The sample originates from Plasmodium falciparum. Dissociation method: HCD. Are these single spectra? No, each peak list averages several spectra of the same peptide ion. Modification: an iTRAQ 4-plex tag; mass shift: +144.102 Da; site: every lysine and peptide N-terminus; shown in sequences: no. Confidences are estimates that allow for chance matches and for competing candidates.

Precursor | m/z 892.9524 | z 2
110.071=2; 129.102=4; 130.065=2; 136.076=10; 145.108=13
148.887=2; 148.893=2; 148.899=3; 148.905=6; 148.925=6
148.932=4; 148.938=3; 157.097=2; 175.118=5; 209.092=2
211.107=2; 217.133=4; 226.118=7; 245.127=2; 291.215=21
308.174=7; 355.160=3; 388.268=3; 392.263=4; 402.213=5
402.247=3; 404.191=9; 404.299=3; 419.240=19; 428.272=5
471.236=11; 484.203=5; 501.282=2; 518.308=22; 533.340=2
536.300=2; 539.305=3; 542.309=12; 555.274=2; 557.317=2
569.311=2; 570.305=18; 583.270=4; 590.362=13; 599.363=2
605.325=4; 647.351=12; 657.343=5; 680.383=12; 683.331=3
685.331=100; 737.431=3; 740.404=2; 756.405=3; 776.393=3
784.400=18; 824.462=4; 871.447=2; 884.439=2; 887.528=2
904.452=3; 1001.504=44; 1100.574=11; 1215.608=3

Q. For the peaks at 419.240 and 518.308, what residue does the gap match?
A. The interval measures 99.068 and matches valine (V), residue mass 99.068.

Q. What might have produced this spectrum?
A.
* YYVDVPQEEVPFR - 0.99

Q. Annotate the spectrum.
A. {"136.08": "imm Y", "145.11": "cleaved tag", "175.12": "y1+", "217.13": "PF-CO internal", "226.12": "PQ internal", "245.13": "PF internal", "308.17": "b1+", "355.16": "PQE internal", "402.21": "y3-NH3+", "419.24": "y3+", "471.24": "b2+", "484.20": "PQEE internal", "501.28": "y4-NH3+", "518.31": "y4+", "542.31": "a3+", "570.31": "b3+", "583.27": "PQEEV internal", "647.35": "y5+", "657.34": "a4+", "685.33": "b4+", "756.41": "a5+", "776.39": "y6+", "784.40": "b5+", "884.44": "parent-NH3++", "904.45": "y7+", "1001.50": "y8+", "1100.57": "y9+", "1215.61": "y10+"}

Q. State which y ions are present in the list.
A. y1, y3, y4, y5, y6, y7, y8, y9 and y10.

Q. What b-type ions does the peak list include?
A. b1, b2, b3, b4 and b5.